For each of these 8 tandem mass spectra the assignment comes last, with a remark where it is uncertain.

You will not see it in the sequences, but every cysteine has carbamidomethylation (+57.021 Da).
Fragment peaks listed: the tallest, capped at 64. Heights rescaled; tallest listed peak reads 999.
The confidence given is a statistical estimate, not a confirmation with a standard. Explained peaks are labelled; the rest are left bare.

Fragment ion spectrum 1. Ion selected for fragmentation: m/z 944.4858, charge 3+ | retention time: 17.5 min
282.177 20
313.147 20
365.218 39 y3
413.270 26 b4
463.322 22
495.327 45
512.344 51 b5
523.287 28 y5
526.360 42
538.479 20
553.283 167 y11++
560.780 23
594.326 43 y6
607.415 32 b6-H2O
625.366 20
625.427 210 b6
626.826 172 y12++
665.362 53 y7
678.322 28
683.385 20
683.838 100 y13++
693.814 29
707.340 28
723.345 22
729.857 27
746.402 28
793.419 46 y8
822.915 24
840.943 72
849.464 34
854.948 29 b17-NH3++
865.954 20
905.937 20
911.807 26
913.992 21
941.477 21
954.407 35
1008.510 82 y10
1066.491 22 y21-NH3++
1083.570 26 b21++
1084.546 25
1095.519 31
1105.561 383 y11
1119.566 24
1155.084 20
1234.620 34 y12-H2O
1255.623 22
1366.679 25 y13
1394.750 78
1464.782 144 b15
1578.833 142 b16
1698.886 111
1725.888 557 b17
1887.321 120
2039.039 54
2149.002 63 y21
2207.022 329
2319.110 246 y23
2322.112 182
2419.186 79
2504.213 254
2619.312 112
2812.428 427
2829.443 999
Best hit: VLLSVLGNHQGAGFANFPSQQAASAFAK isolated at M+1 (prob. 0.40); VLLSVLGN[Deamidated]HQGAGFANFPSQQAASAFAK (prob. 0.35); VLLSVLGNHQ[Deamidated]GAGFANFPSQQAASAFAK (prob. 0.10)

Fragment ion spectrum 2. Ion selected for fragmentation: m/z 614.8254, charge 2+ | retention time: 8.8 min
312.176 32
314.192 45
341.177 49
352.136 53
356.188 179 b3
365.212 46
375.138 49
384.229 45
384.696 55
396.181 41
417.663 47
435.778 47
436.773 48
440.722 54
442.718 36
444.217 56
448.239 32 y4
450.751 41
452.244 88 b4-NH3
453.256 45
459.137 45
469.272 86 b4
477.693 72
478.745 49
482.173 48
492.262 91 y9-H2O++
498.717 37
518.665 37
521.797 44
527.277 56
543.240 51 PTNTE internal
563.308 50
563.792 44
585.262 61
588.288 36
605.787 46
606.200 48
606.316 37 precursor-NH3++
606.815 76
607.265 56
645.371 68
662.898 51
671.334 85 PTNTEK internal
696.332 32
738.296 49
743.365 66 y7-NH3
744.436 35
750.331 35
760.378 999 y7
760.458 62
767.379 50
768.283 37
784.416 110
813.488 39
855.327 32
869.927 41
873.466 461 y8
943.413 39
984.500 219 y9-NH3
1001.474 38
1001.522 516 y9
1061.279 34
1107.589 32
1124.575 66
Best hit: NIQLPTNTEKA (prob. 0.75)

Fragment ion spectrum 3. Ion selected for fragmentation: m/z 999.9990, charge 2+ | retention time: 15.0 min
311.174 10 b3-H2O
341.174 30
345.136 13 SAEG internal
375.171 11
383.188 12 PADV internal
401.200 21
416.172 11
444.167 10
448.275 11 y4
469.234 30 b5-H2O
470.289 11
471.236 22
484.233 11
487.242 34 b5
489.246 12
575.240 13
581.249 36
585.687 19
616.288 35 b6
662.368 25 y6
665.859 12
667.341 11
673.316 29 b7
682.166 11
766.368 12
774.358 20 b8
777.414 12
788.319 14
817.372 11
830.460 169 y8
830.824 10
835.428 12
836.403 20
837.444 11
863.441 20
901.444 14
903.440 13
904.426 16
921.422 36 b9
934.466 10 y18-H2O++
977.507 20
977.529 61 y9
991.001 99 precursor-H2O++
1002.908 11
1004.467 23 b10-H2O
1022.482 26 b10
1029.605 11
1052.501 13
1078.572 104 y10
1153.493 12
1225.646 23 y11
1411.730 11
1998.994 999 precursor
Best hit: LSQSAEGTFTFPADVTTVK (prob. 0.99)

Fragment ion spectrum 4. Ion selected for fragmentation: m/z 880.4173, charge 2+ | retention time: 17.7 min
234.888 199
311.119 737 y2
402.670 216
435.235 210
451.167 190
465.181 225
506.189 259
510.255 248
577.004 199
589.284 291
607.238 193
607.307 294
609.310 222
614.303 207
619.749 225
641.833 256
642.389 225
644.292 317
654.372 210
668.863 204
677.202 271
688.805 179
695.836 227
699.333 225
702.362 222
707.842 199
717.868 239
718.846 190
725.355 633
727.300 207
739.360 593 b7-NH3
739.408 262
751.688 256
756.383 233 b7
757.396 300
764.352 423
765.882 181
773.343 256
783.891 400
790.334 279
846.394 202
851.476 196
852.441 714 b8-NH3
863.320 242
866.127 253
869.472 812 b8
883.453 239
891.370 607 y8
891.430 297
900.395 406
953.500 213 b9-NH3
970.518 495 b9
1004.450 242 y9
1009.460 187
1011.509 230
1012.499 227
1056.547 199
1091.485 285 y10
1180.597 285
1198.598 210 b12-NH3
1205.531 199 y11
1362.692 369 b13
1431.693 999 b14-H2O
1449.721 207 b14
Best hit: IDVLNNSLTGSTFSYE (prob. 0.85)

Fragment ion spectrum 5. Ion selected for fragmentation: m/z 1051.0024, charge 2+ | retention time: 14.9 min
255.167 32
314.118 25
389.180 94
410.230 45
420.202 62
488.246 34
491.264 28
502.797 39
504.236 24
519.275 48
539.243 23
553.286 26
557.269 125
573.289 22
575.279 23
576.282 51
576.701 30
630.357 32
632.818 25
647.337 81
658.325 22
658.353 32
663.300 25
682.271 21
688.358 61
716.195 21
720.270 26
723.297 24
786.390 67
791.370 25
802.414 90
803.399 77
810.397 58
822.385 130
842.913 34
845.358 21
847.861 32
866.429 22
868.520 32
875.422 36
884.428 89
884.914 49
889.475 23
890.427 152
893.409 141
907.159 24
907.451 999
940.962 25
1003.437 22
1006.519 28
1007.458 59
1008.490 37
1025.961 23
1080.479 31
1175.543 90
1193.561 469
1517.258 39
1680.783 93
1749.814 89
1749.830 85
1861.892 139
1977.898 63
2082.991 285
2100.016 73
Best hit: unassigned

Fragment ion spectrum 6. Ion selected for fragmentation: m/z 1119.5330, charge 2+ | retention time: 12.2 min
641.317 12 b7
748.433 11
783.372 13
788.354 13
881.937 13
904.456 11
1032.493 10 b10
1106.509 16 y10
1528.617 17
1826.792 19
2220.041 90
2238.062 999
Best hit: QGPTSVAYVEVNNNSM[Oxidation]LNVGK isolated at M+1 (prob. 0.10); QGPTSVAYVEVNN[Deamidated]NSM[Oxidation]LNVGK (prob. 0.10); QGPTSVAYVEVNNN[Deamidated]SM[Oxidation]LNVGK (prob. 0.05); QGPTSVAYVEVN[Deamidated]NNSM[Oxidation]LNVGK (prob. 0.05)

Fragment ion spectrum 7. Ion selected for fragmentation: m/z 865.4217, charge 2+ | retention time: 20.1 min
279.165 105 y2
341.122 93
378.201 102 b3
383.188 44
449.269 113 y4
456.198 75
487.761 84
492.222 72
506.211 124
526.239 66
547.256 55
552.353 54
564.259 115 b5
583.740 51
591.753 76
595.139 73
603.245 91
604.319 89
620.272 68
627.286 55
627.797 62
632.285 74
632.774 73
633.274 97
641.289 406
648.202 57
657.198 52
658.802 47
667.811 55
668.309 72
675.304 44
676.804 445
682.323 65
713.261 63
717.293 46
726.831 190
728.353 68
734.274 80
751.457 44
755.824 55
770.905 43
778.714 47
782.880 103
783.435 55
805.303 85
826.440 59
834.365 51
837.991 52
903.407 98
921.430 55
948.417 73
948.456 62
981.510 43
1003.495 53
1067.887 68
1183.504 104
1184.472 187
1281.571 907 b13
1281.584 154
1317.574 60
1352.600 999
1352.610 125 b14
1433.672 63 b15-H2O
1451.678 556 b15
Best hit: YTLADGGGNAFDVAVIF (prob. 0.70)

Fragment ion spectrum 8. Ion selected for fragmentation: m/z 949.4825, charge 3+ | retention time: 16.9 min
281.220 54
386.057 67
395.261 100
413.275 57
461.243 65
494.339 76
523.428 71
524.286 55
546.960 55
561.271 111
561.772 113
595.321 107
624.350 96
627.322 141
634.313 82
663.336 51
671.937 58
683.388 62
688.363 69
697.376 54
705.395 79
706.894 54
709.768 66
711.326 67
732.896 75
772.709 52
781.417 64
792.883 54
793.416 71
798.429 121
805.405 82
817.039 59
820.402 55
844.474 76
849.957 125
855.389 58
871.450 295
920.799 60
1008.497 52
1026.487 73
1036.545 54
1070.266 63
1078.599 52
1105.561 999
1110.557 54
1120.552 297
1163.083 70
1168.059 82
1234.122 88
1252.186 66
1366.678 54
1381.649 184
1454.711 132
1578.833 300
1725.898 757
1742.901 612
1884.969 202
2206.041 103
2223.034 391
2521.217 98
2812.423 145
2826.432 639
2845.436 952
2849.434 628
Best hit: no reliable match

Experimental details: Proteins were cut into peptides with trypsin. Mass spectrometer: timsTOF Pro. Fragmentation method: CID.